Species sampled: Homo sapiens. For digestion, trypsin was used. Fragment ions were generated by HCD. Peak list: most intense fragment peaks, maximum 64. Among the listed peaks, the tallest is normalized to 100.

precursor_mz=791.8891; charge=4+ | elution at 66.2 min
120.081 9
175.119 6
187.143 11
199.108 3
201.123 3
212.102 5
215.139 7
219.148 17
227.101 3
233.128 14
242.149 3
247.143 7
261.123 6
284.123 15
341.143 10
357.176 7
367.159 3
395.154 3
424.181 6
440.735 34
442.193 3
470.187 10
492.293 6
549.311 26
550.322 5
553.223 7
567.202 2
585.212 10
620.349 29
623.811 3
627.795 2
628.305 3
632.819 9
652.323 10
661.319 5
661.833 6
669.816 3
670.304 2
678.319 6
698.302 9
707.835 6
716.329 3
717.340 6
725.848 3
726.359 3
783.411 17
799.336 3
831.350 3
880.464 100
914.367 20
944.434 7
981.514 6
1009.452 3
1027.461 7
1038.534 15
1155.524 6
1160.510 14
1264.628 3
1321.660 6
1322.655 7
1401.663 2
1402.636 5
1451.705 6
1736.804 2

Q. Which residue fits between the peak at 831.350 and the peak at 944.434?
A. That is a gap of 113.084, so it matches leucine or isoleucine (L/I) (residue mass 113.084).

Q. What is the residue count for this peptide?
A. It has 29 residues.

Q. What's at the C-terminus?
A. Arginine, written R.

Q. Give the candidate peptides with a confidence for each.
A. VFPNEEDLTDLQVTIEGPEGTPYAGGLFR
Reliability: secure

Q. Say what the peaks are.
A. Imm-F 120.081; y1 175.119; int. LT-CO 187.143; int. TP 199.108; int. VT 201.123; int. PN 212.102; int. LT 215.139; a2 219.148; int. PE 227.101; int. PY-CO 233.128; int. LQ 242.149; b2 247.143; int. PY 261.123; int. EGP 284.123; int. PNE 341.143; int. DLQ 357.176; y8^2 440.735; int. PNEE 470.187; y4 492.293; y5 549.311; int. PNEED 585.212; y6 620.349; y12-H2O^2 623.811; y12^2 632.819; y13-H2O^2 652.323; int. PNEEDL 698.302; b6 716.329; y14-NH3^2 717.340; y14^2 725.848; y7 783.411; b7 831.350; y8 880.464; b8 944.434; y9 981.514; b9-H2O 1027.461; y10 1038.534; b10 1160.510; y12 1264.628; y13 1321.660; y13 13C 1322.655; b12 1401.663

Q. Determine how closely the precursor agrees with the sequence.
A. Calculated m/z 791.8910 implies an error of -2.4 ppm.

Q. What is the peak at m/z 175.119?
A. mz=175.119; ion=y1; description=the last residue (R), charge 1+